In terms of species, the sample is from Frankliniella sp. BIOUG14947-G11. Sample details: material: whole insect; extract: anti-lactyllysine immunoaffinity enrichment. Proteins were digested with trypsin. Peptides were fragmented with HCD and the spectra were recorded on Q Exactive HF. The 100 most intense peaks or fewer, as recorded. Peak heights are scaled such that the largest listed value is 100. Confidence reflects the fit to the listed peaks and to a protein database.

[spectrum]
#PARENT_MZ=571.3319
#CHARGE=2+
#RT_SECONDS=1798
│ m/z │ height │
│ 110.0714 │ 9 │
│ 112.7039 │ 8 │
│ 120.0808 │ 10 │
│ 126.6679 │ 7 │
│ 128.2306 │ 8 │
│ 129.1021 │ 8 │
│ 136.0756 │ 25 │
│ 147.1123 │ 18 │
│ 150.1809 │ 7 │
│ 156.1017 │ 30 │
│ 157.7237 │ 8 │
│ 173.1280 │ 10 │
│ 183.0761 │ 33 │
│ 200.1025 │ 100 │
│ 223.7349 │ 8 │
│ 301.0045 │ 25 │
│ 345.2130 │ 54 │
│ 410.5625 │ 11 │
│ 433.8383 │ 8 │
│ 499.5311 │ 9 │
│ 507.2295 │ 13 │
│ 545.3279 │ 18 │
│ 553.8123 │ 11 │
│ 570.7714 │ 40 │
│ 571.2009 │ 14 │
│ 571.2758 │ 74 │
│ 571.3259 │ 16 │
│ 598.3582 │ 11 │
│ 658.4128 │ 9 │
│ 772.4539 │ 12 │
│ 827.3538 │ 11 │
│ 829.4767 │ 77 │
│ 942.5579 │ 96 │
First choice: AQLGNIK(lac)PTK, 75%; alternatively something unlisted, 25%
Observed mass: 1140.649 Da
Annotated peaks: y1 (147.11) | y3 (345.21) | y4 (545.33) | y5 (658.41) | y6 (772.45) | y7 (829.48) | y8 (942.56) | b2 (200.10) | y1-H2O (129.10) | b2-NH3 (183.08)